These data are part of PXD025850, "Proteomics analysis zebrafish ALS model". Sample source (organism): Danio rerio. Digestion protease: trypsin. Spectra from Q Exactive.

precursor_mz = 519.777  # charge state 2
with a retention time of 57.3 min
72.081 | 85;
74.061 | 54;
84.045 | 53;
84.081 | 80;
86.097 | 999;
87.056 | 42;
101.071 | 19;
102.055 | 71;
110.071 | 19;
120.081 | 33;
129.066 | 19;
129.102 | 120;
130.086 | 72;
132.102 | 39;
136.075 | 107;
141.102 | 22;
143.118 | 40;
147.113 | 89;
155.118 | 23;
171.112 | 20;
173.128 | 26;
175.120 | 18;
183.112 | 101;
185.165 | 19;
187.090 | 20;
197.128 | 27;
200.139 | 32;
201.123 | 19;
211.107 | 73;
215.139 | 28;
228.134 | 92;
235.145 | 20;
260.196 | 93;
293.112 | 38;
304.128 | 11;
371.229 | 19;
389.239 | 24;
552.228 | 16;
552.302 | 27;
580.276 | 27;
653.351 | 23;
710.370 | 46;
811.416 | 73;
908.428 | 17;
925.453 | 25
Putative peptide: LNTGTYELK
Reliability: confident, 99%
Also possible: none found
Modifications: none | Theoretical neutral mass: 1037.5393 Da | Intensity explained: 78% | Bond coverage: 8 of 8 | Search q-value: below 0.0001 | Precursor neutral mass: 1037.539 Da
Fragment ions:
147.113 → y1
260.196 → y2
389.239 → y3
552.302 → y4
653.351 → y5
710.370 → y6
811.416 → y7
925.453 → y8
228.134 → b2
129.102 → y1-H2O
130.086 → y1-NH3
371.229 → y3-H2O
908.428 → y8-NH3
211.107 → b2-NH3
200.139 → a2
293.112 → int. YE
74.061 → immonium T
84.045 → immonium E-H2O
84.081 → immonium K-NH3
86.097 → immonium L/I
87.056 → immonium N
102.055 → immonium E
136.075 → immonium Y